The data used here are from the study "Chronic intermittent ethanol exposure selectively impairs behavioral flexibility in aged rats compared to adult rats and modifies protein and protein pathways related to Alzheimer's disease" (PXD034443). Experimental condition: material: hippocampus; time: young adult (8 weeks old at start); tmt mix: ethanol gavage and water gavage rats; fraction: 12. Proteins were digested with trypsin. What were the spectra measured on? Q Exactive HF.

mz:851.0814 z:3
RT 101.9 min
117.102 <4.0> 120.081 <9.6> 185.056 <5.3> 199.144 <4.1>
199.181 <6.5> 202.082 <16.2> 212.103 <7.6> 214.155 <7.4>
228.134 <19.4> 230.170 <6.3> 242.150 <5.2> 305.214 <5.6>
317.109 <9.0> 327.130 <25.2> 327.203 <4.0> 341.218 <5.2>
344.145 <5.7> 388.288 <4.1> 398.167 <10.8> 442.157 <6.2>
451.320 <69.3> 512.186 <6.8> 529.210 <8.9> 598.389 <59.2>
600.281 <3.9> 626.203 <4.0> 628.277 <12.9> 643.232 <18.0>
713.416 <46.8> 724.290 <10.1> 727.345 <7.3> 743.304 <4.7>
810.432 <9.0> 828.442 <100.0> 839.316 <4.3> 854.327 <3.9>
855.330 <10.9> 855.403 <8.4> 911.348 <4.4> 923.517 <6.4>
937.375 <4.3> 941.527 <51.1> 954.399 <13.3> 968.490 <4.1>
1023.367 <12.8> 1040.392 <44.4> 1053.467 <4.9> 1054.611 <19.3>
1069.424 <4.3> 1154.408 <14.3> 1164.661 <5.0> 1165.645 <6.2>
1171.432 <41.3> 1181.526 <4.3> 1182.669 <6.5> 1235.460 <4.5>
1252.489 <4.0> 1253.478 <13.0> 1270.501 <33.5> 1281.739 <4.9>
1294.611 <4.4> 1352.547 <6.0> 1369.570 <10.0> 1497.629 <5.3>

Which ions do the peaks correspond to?
120.081 -> immonium F; 185.056 -> b2-NH3; 199.144 -> internal VV; 202.082 -> b2; 212.103 -> internal PN; 214.155 -> internal QL-CO; 228.134 -> internal VQ; 242.150 -> internal QL; 305.214 -> whole tag; 317.109 -> b3; 327.130 -> internal DPN; 327.203 -> internal VVQ; 341.218 -> internal VQL; 344.145 -> internal LDD; 398.167 -> internal PNGE; 442.157 -> internal DPND; 451.320 -> y1; 529.210 -> internal PNGEM; 598.389 -> y2; 626.203 -> b6-NH3; 628.277 -> internal PNGEMV; 643.232 -> b6; 713.416 -> y3; 810.432 -> y4-H2O; 828.442 -> y4; 854.327 -> b8; 911.348 -> b9; 923.517 -> y5-H2O; 941.527 -> y5; 1023.367 -> b10-NH3; 1040.392 -> b10; 1054.611 -> y6; 1154.408 -> b11-NH3; 1164.661 -> y7-H2O; 1165.645 -> y7-NH3; 1171.432 -> b11; 1182.669 -> y7; 1252.489 -> b12-H2O; 1253.478 -> b12-NH3; 1270.501 -> b12; 1281.739 -> y8; 1352.547 -> b13-NH3; 1369.570 -> b13; 1497.629 -> b14

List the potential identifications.
NSDPNDPNGEMVVQLLDDFK(+304.21), probability 99%